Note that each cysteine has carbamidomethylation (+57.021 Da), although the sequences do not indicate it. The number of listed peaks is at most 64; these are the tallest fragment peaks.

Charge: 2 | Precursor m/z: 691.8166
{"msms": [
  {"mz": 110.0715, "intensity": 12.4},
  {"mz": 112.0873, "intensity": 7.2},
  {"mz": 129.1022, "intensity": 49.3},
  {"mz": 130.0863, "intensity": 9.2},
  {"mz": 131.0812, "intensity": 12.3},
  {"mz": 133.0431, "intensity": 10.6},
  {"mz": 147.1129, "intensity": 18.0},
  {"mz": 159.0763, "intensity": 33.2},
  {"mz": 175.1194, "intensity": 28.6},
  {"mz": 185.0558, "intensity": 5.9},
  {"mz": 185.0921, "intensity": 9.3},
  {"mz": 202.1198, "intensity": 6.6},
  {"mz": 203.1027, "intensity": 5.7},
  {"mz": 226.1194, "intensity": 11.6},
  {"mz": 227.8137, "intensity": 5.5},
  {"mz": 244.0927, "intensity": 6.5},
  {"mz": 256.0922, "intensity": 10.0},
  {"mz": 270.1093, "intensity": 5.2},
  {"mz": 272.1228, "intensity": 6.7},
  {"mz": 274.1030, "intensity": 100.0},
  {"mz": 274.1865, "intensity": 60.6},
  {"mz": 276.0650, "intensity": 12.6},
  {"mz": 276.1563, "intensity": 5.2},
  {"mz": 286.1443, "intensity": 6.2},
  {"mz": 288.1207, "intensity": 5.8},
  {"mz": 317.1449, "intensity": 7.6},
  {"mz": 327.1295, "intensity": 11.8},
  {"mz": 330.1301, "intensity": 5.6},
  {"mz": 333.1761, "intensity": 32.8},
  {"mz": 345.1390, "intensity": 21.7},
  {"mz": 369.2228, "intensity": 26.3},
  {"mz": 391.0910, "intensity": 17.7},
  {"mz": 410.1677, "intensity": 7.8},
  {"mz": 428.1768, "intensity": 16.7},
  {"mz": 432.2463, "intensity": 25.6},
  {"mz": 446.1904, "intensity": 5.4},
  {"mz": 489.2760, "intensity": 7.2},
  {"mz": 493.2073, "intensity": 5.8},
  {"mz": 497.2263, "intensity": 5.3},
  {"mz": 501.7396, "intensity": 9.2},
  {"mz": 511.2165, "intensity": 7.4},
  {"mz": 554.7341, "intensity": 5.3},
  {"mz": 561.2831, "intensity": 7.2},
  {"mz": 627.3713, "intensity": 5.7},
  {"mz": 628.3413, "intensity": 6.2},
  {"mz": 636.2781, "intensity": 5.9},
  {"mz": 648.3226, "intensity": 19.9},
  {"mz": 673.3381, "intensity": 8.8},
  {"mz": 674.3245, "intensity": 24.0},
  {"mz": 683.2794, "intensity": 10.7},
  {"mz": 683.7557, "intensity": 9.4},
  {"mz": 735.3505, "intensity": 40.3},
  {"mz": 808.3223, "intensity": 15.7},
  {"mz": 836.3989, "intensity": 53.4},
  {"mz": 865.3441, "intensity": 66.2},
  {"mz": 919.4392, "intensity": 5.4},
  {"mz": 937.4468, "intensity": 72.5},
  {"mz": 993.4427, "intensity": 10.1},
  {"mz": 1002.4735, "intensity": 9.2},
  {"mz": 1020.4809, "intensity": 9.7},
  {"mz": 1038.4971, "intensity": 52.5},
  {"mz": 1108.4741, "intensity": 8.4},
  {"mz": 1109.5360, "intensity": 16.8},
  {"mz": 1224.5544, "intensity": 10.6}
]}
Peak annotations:
  147.1129 y1
  276.1563 y2
  333.1761 y3
  432.2463 y4
  561.2831 y5
  648.3226 y6
  735.3505 y7
  836.3989 y8
  937.4468 y9
  1038.4971 y10
  1109.5360 y11
  1224.5544 y12
  159.0763 b2
  274.1030 b3
  345.1390 b4
  446.1904 b5
  129.1022 y1-H2O
  130.0863 y1-NH3
  919.4392 y9-H2O
  1020.4809 y10-H2O
  256.0922 b3-H2O
  327.1295 b4-H2O
  428.1768 b5-H2O
  131.0812 a2
  317.1449 a4
  185.0921 internal TT-H2O
  203.1027 internal TT
  244.0927 internal GDA
  270.1093 internal DAT-H2O
  288.1207 internal DAT
Suggested sequence: TGDATTTSSEVGEK (confidence 99%)
Mods: none
Monoisotopic mass: 1381.6209 Da
Mass error: -1.6 ppm
Explained intensity: 60%
Bonds covered: 12 of 13
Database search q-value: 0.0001
Taxon: Mus musculus
Stretches of unproven order: T1-G2

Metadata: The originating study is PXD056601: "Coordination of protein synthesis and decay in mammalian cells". The specimen is from Mus musculus. The digest was prepared with trypsin. Note that the data were acquired on Orbitrap Exploris 480 with HCD fragmentation.